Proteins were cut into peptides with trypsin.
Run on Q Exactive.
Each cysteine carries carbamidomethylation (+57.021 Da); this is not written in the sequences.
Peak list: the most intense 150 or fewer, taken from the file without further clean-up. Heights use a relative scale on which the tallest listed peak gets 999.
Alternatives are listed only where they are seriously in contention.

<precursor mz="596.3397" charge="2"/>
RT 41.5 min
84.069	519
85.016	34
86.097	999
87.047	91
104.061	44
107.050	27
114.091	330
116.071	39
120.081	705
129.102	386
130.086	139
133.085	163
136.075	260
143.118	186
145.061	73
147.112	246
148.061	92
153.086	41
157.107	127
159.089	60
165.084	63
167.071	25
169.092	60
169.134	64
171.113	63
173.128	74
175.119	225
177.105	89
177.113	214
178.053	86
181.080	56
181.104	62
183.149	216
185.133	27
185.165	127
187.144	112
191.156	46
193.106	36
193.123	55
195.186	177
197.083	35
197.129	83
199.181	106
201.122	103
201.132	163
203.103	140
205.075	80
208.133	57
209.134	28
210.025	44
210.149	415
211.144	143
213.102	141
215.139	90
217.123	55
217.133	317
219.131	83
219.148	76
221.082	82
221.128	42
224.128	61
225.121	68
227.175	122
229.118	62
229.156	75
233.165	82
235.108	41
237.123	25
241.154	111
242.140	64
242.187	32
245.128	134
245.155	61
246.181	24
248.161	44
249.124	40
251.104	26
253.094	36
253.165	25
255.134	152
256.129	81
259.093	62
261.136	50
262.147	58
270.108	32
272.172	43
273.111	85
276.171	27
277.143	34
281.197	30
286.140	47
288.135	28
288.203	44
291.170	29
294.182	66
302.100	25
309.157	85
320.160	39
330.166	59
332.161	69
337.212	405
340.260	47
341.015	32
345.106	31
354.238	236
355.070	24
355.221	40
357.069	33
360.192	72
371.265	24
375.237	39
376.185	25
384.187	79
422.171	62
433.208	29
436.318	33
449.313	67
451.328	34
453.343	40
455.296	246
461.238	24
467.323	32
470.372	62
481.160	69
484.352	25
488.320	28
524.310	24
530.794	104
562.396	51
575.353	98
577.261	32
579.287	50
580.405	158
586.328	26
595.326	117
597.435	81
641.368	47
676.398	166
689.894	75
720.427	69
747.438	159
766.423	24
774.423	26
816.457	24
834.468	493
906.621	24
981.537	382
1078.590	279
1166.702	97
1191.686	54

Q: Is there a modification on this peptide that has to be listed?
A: No.

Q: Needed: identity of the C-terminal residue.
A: The residue is arginine (R).

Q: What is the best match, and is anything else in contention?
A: LPFSATSLISR (confidence 99%)

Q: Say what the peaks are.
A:
* 86.10 = L/I immonium
* 120.08 = F immonium
* 834.47 = y8
* 981.54 = y9
* 1078.59 = y10
* 175.12 = y1
* 183.15 = a2
* 676.40 = y6
* 747.44 = y7
* 211.14 = b2
* 157.11 = y1-H2O
* 530.79 = y10-H2O 2+
* 575.35 = y5
* 332.16 = int(PFS)
* 375.24 = y3
* 488.32 = y4
* 816.46 = y8-H2O

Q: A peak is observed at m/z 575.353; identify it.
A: The signal at m/z 575.353 is annotated y5: the last 5 residues (SLISR), charge 1+.

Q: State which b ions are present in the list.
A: b2.

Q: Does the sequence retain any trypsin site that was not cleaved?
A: No.